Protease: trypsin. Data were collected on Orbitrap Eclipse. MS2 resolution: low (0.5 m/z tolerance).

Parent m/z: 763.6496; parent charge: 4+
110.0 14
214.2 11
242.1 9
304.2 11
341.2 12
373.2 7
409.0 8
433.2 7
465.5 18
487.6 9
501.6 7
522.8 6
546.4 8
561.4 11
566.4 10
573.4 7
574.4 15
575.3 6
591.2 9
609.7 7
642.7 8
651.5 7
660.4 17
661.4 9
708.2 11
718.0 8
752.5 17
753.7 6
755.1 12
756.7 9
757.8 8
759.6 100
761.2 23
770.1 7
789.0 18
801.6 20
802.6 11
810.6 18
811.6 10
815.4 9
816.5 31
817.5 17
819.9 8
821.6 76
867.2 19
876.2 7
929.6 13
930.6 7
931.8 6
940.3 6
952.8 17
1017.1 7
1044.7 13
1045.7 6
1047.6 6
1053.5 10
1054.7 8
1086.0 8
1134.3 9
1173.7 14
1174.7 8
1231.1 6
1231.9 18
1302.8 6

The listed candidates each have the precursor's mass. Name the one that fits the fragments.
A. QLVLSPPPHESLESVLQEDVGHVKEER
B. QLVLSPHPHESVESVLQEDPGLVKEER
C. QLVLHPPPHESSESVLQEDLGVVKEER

QLVLHPPPHESSESVLQEDLGVVKEER, choice C.

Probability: 0.99
Matched peaks:
H immonium	110.0
a2	214.2
b2	242.1
y2	304.2
b3	341.2
y7^2	409.0
y3	433.2
y8^2	465.5
y9^2	522.8
y4	561.4
b5-H2O	573.4
b5-NH3	574.4
b5-NH3 isotope	575.3
y11^2	651.5
y5	660.4
y5 isotope	661.4
y12^2	708.2
y20^3	756.7
b14^2	770.1
y21^3	789.0
b15-H2O^2	810.6
y7	816.5
y7 isotope	817.5
b15^2	819.9
b16-H2O^2 or y23^3	867.2
b16^2	876.2
y8	929.6
y8 isotope	930.6
b17^2	940.3
y17^2	952.8
y18^2	1017.1
y9	1044.7
y9 isotope	1045.7
y20^2	1134.3
y10	1173.7
y10 isotope	1174.7
y22^2	1231.1